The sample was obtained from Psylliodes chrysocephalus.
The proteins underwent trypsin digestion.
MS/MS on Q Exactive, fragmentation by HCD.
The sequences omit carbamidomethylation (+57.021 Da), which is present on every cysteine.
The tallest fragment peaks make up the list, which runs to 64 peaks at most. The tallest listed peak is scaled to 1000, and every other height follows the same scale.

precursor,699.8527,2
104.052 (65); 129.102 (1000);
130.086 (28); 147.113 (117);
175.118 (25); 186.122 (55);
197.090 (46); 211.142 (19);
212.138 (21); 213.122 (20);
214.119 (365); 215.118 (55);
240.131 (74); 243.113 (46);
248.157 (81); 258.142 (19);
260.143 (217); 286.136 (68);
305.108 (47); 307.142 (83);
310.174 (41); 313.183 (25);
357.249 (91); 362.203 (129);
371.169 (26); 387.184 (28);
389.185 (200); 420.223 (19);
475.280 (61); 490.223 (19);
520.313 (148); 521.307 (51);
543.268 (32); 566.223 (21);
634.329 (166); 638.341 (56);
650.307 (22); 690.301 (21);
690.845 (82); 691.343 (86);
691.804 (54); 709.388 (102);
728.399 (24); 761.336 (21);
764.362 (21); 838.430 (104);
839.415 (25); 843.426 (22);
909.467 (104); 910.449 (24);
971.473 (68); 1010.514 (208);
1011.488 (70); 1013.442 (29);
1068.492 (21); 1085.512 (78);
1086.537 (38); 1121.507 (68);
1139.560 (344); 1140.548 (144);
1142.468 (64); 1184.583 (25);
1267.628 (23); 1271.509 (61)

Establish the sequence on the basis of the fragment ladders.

The neutral mass of the precursor (m/z 699.8527, 2+) is 1397.691 Da.

Here is the y series, read from the C-terminus and starting from water plus a proton (19.018):
y1 147.113: +128.095 = K
y2 248.157: +101.044 = T
y3 362.203: +114.046 = N
y4 475.280: +113.077 = L/I
y5 638.341: +163.061 = Y
y6 709.388: +71.047 = A
y7 838.430: +129.042 = E
y8 909.467: +71.037 = A
y9 1010.514: +101.047 = T
y10 1139.560: +129.046 = E
Delta (MH+ - last y): 259.14 = maybe K + M; order not shown

b ladder (N-terminus first), start = proton (1.007):
b2 260.143: +259.136 = maybe K + M; order not shown
b3 389.185: +129.042 = E

These steps get as far as {259.136}ETAEAYLNTK, leaving the gaps open. L is written for L/I.

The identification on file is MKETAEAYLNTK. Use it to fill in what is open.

259.136 = MK (calculated 259.135)
Calculated mass 1397.686 Da; observed 1397.691 Da.

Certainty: 0.99
Interpreted peaks: 147.113 (y1); 248.157 (y2); 362.203 (y3); 475.280 (y4); 638.341 (y5); 709.388 (y6); 838.430 (y7); 909.467 (y8); 1010.514 (y9); 1139.560 (y10); 634.329 (y11^2); 260.143 (b2); 389.185 (b3); 129.102 (y1-18); 130.086 (y1-17); 243.113 (b2-17); 371.169 (b3-18); 690.845 (prec-18^2); 691.343 (prec-17^2); 258.142 (KE internal); 104.052 (immonium M)